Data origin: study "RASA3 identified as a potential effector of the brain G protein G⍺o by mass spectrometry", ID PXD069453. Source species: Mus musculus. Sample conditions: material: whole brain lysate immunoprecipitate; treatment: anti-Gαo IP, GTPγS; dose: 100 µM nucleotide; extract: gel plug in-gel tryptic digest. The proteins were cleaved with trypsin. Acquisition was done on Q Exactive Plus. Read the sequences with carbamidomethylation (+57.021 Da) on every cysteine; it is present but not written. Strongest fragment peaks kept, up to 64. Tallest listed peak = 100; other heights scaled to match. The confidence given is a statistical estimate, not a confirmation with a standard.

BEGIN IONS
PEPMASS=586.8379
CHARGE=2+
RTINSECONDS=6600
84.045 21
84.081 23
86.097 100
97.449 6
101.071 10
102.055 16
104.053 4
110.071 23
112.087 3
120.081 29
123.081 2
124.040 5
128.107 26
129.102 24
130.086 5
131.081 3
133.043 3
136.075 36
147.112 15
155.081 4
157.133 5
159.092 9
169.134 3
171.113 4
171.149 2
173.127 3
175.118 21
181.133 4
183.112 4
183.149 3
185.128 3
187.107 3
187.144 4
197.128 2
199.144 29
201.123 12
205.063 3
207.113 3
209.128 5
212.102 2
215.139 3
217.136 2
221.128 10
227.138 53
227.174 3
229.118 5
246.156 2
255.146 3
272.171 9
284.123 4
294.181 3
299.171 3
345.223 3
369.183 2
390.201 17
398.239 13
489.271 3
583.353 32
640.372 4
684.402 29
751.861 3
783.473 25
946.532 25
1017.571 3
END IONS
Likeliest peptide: [Acetyl]-LAYVTPTIPR
Est. probability: 80%
Peak labels: imm L/I = 86.10; imm R-17 = 112.09; a1 = 128.11; imm Y = 136.08; int(VT-28) = 173.13; y1 = 175.12; int(VT-18) = 183.11; int(TI-28) = 187.14; int(TI-18) = 197.13; a2 = 199.14; int(VT) = 201.12; b2-18 = 209.13; int(TI) = 215.14; b2 = 227.14; y2-17 = 255.15; y2 = 272.17; b3 = 390.20; b4 = 489.27; y5 = 583.35; y6 = 684.40; y7 = 783.47; y8 = 946.53; y9 = 1017.57